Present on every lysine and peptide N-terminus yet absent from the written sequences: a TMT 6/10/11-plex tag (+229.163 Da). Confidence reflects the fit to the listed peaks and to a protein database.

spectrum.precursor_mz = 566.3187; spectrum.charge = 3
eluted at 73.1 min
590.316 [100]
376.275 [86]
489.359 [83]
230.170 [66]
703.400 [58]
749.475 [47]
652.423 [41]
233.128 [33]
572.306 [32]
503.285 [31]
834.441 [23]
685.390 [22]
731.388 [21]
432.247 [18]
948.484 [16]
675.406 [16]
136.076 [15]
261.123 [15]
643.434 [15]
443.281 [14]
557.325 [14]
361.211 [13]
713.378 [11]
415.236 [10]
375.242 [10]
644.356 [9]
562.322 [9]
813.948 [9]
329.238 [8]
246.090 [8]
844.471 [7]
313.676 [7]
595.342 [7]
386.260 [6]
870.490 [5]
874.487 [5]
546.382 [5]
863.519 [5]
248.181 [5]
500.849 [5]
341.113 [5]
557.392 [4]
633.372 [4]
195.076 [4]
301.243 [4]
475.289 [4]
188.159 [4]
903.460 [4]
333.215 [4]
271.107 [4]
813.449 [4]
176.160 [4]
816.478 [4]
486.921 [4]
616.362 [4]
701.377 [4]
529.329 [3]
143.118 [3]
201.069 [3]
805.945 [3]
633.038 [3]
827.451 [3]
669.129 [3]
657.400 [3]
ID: MAASIMNPYIK
Match probability: 99%
PTMs: only the fixed ones
Monoisotopic mass: 1695.9458 Da
Matched intensity: 76%
Protein: ATP synthase peripheral stalk subunit OSCP, mitochondrial (ATP5PO, A0A9L0SXV8)
Position in protein: 88-98
Order taken from the database: none
Identified fragments:
590.316 [100] "b4"
376.275 [86] "y1"
489.359 [83] "y2"
230.170 [66] "intact tag"
703.400 [58] "b5"
749.475 [47] "y4"
652.423 [41] "y3"
233.128 [33] "int. PY-CO"
572.306 [32] "b4-H2O"
503.285 [31] "b3"
834.441 [23] "b6"
685.390 [22] "b5-H2O"
731.388 [21] "unknown"
432.247 [18] "b2"
948.484 [16] "b7"
675.406 [16] "a5"
136.076 [15] "imm Y"
261.123 [15] "int. PY"
643.434 [15] "unknown"
443.281 [14] "unknown"
557.325 [14] "unknown"
361.211 [13] "b1"
713.378 [11] "unknown"
415.236 [10] "unknown"
375.242 [10] "y4++"
644.356 [9] "unknown"
562.322 [9] "a4"
813.948 [9] "unknown"
329.238 [8] "unknown"
246.090 [8] "int. MN"
844.471 [7] "unknown"
313.676 [7] "unknown"
595.342 [7] "unknown"
386.260 [6] "unknown"
870.490 [5] "unknown"
874.487 [5] "unknown"
546.382 [5] "unknown"
863.519 [5] "y5"
248.181 [5] "unknown"
500.849 [5] "unknown"
341.113 [5] "unknown"
557.392 [4] "unknown"
633.372 [4] "unknown"
195.076 [4] "unknown"
301.243 [4] "unknown"
475.289 [4] "a3"
188.159 [4] "unknown"
903.460 [4] "unknown"
333.215 [4] "a1"
271.107 [4] "unknown"
813.449 [4] "unknown"
176.160 [4] "unknown"
816.478 [4] "unknown"
486.921 [4] "unknown"
616.362 [4] "unknown"
701.377 [4] "unknown"
529.329 [3] "unknown"
143.118 [3] "unknown"
201.069 [3] "unknown"
805.945 [3] "unknown"
633.038 [3] "unknown"
827.451 [3] "unknown"
669.129 [3] "unknown"
657.400 [3] "unknown"

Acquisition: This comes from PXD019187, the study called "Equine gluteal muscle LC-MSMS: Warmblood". Organism of origin: Equus caballus. Conditions of this sample: strain: Warmblood; material: gluteus medius muscle; mixed groups: myofibrillar myopathy and control horses in one TMT10 set; extract: RIPA buffer protein extract, tryptic peptides. Protease: trypsin. Mass spectrometer used: Q Exactive HF.